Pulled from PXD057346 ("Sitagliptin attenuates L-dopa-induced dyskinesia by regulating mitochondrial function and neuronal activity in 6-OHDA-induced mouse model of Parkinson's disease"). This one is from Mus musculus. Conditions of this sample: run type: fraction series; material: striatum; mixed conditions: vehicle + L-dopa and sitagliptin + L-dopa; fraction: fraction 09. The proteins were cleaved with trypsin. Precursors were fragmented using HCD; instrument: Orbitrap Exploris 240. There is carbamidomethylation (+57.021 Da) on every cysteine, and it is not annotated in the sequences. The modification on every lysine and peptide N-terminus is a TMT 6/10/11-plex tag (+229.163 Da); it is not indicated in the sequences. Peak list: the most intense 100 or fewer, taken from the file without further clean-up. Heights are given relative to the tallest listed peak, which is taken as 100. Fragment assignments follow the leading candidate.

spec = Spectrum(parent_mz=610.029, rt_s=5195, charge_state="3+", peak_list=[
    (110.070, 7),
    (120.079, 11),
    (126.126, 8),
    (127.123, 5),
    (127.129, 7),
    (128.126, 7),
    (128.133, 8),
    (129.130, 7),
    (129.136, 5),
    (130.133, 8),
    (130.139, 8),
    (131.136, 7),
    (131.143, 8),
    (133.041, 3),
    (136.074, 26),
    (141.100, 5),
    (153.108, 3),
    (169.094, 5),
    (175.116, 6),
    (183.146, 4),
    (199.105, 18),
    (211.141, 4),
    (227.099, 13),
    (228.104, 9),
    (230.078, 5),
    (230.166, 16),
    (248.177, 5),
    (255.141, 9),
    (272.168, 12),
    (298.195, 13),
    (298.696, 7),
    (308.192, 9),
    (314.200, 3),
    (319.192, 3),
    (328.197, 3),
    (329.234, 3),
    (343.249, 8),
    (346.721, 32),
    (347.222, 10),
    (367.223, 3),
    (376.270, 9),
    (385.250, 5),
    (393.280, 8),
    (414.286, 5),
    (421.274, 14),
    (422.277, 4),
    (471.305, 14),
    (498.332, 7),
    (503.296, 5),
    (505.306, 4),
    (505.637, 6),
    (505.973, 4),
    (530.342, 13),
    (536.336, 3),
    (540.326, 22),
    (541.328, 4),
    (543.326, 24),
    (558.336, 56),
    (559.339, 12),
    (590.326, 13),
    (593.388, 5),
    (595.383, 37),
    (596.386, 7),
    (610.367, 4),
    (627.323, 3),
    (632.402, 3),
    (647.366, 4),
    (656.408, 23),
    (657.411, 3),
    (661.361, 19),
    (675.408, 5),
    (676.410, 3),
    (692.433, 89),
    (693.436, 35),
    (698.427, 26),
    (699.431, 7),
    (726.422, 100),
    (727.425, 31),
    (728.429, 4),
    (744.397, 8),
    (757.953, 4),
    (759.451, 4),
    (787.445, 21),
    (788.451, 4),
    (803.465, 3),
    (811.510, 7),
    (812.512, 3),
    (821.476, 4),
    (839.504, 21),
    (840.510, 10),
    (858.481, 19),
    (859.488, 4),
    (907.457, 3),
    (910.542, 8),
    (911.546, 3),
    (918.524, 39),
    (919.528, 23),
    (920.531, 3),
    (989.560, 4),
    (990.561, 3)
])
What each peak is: 175.116 is y(1) +R; 272.168 is y(2) +P; 385.250 is y(3) +I; 498.332 is y(4) +L; 595.383 is y(5) +P; 298.195 is y(5)^2; 692.433 is y(6) +P; 346.721 is y(6)^2; 821.476 is y(7) +E; 918.524 is y(8) +P; 989.560 is y(9) +A; 343.249 is b(1) +L; 414.286 is b(2) +A; 471.305 is b(3) +G; 558.336 is b(4) +S; 726.422 is b(6) +PA; 839.504 is b(7) +L; 910.542 is b(8) +A; 255.141 is y(2)-NH3; 675.408 is y(6)-NH3; 803.465 is y(7)-H2O; 540.326 is b(4)-H2O; 530.342 is a(4); 698.427 is a(6); 811.510 is a(7); 141.100 is int PA-CO; 169.094 is int PA; 183.146 is int PL-CO; 199.105 is int PE-CO; 211.141 is int PL; 227.099 is int PE; 308.192 is int PPL; 421.274 is int PPLI; 647.366 is int PEPPLI; 230.166 is intact tag; 126.126 is tag reporter; 127.123 is tag reporter; 127.129 is tag reporter; 128.126 is tag reporter; 128.133 is tag reporter; 129.130 is tag reporter; 129.136 is tag reporter; 130.133 is tag reporter; 130.139 is tag reporter; 131.136 is tag reporter; 131.143 is tag reporter; 298.696 is y(5)^2+i; 347.222 is y(6)^2+i; 422.277 is int PPLI+i; 541.328 is b(4)-H2O+i; 559.339 is b(4)+i; 596.386 is y(5)+i; 676.410 is y(6)-NH3+i; 693.436 is y(6)+i; 699.431 is a(6)+i; 727.425 is b(6)+i; 728.429 is b(6)+2i; 812.512 is a(7)+i; 840.510 is b(7)+i; 911.546 is b(8)+i; 919.528 is y(8)+i; 920.531 is y(8)+2i; 990.561 is y(9)+i
First choice: LAGSPALAPEPPLIPR
Estimated confidence: confident, 99%
Modified residues: only the fixed ones | Molecular formula: C82[13C]4H143N20[15N]O22 | Theoretical neutral mass: 1827.0821 Da | Intensity explained: 76% | Bonds covered: 14 of 15 | Taxon: Mus musculus | Order taken from the database: P5-A6